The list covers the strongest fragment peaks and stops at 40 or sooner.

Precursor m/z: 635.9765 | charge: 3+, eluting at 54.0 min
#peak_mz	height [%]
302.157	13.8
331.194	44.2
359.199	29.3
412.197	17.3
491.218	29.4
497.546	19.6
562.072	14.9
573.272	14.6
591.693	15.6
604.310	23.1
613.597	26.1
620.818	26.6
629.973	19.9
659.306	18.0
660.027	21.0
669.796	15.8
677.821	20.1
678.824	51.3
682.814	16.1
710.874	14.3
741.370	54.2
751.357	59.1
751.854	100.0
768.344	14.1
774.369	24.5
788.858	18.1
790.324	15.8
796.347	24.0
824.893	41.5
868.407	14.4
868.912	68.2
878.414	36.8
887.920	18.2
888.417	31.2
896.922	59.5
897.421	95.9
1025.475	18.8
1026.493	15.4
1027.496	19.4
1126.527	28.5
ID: LGSFFDLTFHHLC[Carbamidomethyl]PSK
Posterior probability: 0.99
Alternatives: -
PTMs: carbamidomethylation on C13
Elemental formula: C89H128N22O23S
Explained intensity: 57%
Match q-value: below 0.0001
Observed mass: 1904.908 Da
Ion assignments:
m/z 331.19: y3+
m/z 491.22: y4+
m/z 604.31: y5+
m/z 629.97: precursor-H2O+++
m/z 677.82: y11++
m/z 741.37: y6+
m/z 751.36: y12++
m/z 751.85: y12++ isotope
m/z 824.89: y13++
m/z 868.41: y14++
m/z 878.41: y7+
m/z 887.92: y15-H2O++
m/z 888.42: y15-NH3++
m/z 896.92: y15++
m/z 897.42: y15++ isotope
m/z 1025.48: y8+
m/z 1126.53: y9+

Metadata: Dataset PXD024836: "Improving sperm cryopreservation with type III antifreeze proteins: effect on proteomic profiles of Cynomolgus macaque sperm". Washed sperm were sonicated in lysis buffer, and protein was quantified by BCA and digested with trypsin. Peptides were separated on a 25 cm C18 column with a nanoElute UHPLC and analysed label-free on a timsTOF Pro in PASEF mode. Sample details: organism: Macaca fascicularis; material: sperm. The sample was digested using trypsin. What were the spectra measured on? timsTOF Pro.